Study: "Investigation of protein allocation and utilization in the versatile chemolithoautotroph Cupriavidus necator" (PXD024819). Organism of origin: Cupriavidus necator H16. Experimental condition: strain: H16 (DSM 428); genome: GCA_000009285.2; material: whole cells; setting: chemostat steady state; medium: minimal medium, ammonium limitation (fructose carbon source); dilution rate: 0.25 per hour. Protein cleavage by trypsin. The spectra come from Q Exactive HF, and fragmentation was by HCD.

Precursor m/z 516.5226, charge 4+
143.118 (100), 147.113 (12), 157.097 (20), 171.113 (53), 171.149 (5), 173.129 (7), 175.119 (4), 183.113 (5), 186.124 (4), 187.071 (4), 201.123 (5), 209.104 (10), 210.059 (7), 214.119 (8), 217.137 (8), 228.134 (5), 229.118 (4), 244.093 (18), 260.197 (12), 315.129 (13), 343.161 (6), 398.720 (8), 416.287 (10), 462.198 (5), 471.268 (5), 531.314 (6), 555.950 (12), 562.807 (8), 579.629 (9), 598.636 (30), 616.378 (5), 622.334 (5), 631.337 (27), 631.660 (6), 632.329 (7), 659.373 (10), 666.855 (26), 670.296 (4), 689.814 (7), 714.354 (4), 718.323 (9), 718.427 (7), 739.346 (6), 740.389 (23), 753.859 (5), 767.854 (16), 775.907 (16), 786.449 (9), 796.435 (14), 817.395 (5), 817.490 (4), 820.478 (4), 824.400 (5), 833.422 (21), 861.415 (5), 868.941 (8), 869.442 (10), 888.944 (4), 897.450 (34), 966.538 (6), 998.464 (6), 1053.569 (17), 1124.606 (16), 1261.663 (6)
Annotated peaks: 147.113 y1 | 260.197 y2 | 416.287 y4 | 531.314 y5 | 659.373 y6 | 796.435 y7 | 398.720 y7++ | 966.538 y9 | 1053.569 y10 | 1124.606 y11 | 562.807 y11++ | 1261.663 y12 | 631.337 y12++ | 666.855 y13++ | 740.389 y14++ | 775.907 y15++ | 833.422 y16++ | 555.950 y16+++ | 868.941 y17++ | 579.629 y17+++ | 897.450 y18++ | 598.636 y18+++ | 631.660 y19+++ | 171.113 b2 | 824.400 b17++ | 622.334 y12-H2O++ | 888.944 y18-NH3++ | 143.118 a2 | 157.097 int. VG | 187.071 int. AN[+0.9840] | 209.104 int. AH | 228.134 int. VGA | 244.093 int. QD | 315.129 int. GAN[+0.9840]A | 343.161 int. VGAN[+0.9840] | 869.442 y17++ isotope
Peptide: AVVGAN[+0.9840]AFAHASGIHQDGVLK (very strong, 99%)
Chemical formula: C91H143N27O28
Theoretical neutral mass: 2062.0596 Da
Precursor mass error: +0.8 ppm
Explained intensity: 78%
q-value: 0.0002
Species: Cupriavidus necator
Precursor neutral mass: 2062.061 Da